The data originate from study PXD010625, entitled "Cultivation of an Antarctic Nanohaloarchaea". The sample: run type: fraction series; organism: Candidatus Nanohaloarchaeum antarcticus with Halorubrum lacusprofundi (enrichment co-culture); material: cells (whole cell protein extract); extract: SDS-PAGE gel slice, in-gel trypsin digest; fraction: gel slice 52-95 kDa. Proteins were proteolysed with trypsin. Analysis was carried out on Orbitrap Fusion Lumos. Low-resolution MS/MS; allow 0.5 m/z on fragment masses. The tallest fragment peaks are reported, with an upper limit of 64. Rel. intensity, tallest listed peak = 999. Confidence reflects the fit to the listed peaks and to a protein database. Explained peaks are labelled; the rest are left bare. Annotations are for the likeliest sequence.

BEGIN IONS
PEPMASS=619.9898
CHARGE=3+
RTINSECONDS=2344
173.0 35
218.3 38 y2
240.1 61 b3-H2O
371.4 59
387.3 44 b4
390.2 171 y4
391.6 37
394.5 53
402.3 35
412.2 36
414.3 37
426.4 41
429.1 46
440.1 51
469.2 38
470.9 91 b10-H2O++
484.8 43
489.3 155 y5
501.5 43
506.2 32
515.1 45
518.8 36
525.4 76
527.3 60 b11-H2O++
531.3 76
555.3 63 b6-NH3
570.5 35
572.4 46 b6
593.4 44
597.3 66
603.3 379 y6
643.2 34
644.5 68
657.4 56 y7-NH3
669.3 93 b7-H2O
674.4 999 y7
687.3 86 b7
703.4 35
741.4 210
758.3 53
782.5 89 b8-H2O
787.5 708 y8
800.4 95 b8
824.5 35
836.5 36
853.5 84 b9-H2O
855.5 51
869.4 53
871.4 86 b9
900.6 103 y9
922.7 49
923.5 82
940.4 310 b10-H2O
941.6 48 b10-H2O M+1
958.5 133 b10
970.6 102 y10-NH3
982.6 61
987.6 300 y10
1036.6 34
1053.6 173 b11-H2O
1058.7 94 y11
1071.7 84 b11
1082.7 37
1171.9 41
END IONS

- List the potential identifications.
  GTVENADLASLLANVGDAK
Match probability: 99%

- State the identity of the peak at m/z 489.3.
  That's y5 at m/z 489.3, in other words the last 5 residues (VGDAK), charge 1+.

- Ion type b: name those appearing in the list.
  b4, b6, b7, b8, b9, b10 and b11.